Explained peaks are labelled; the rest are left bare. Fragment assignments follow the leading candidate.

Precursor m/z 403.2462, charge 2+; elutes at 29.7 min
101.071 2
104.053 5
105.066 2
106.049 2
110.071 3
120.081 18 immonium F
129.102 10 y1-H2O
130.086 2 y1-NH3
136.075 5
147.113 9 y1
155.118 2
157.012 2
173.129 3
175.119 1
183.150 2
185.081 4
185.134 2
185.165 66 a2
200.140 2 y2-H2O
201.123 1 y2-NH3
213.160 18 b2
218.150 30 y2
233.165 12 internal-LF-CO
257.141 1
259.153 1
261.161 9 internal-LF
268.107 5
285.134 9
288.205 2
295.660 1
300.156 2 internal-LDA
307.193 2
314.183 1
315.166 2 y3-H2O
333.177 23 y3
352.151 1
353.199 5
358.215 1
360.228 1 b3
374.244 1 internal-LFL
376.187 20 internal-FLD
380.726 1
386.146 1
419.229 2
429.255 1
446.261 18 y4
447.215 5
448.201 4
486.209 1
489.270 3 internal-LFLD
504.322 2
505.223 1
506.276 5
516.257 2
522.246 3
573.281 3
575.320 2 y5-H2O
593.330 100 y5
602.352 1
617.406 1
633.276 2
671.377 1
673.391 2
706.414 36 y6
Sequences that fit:
- VLFLDAK: 99%
Elemental formula: C39H64N8O10
Calculated mass: 804.4745 Da
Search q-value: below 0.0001
Source protein: Glycerol-3-phosphate dehydrogenase (Celly_0790, F0RCE5)

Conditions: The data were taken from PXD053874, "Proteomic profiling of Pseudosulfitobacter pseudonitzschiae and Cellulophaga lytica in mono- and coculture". Species in the dataset: Cellulophaga lytica and Pseudosulfitobacter pseudonitzschiae. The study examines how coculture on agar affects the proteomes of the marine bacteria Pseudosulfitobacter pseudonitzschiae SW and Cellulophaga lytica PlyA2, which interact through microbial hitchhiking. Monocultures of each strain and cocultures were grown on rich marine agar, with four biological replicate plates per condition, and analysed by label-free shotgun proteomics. Conditions of this sample: material: cells from agar colonies; medium: RMAR agar (1.2% agar). Digest: trypsin. Note that the data were acquired on Orbitrap Exploris 480 with HCD fragmentation.